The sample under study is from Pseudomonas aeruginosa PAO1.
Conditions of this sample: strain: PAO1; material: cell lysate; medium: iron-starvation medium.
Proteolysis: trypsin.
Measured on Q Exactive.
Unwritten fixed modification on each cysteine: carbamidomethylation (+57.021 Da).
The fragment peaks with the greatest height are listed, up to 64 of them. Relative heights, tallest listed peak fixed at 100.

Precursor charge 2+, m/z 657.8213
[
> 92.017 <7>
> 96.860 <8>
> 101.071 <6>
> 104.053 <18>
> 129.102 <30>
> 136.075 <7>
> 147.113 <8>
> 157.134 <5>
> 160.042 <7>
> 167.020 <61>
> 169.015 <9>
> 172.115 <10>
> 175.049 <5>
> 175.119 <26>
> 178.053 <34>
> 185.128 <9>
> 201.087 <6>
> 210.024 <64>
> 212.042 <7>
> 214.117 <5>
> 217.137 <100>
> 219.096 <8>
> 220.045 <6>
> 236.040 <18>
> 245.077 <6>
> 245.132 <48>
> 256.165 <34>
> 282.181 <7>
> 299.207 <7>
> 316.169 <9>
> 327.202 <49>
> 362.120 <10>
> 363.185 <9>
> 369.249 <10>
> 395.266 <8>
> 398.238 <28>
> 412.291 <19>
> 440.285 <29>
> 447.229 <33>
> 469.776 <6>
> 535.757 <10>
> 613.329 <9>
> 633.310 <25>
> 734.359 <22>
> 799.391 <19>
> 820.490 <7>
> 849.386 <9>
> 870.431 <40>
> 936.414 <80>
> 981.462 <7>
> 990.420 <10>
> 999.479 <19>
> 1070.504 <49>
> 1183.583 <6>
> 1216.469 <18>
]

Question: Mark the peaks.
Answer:
147.113: y1
363.185: y3
613.329: y5
799.391: y7
870.431: y8
999.479: y9
1070.504: y10
535.757: y10^2+
1183.583: y11
245.132: b2
316.169: b3
129.102: y1-H2O
981.462: y9-H2O
217.137: a2
104.053: M immonium

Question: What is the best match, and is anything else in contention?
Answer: MLAEAADHLSEK (very strong)

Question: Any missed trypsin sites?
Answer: No site was missed.

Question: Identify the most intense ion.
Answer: m/z 217.137 represents a2, namely the first 2 residues (ML), charge 1+, minus CO.

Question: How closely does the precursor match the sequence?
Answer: The error is -0.4 ppm relative to the theoretical m/z of 657.8216.

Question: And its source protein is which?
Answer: Ribosomal protein uL3 glutamine methyltransferase (prmB, Q9I347), residues 237 to 248.